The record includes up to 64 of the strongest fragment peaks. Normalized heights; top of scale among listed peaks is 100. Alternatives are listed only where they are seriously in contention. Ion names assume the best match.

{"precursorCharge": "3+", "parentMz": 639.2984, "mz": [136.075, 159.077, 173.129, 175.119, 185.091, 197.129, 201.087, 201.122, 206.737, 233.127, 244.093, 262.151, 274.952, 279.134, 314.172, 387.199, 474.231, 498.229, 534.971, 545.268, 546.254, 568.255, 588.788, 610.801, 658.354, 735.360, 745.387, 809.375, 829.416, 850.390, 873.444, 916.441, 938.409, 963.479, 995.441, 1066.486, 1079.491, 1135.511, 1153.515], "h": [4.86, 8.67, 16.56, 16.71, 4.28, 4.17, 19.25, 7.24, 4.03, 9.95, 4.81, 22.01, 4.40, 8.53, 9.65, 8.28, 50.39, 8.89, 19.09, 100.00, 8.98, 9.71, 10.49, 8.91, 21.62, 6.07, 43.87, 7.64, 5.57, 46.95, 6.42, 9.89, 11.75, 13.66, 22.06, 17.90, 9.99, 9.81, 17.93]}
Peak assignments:
y1 +R 175.12
y3 +PD 387.20
y4 +S 474.23
y5 +A 545.27
y6 +L 658.35
y7 +S 745.39
y9 +GA 873.44
b2 +AS 159.08
internal SI-CO 173.13
internal SP 185.09
internal SI 201.12
internal GEG 244.09
Candidate peptides:
1. ASIDMPNQGEGASLASPDR - 0.90
Modifications: none
Calculated monoisotopic mass: 1914.8742 Da
Precursor error: -0.4 ppm
Bonds covered: 8 of 18
Protein match: Transporter (BKM63_00525, A0A1J7BYM9)
Position in protein: 80-98
Protein's organism: Flavobacterium johnsoniae
Neutral mass: 1914.873 Da

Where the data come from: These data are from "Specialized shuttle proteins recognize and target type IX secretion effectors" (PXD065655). The specimen is from Flavobacterium johnsoniae. Recorded for this sample: strain: CJ1827 (streptomycin-resistant derivative of ATCC 17061); material: cell lysate; medium: Casitone Yeast Extract (CYE); extract: anti-GFP co-immunoprecipitation after DSSO cross-linking. Proteins were digested with trypsin. The spectra were recorded on Q Exactive Plus. The peak lists were processed by MaxQuant, which moves fragments of known charge to their 1+ m/z.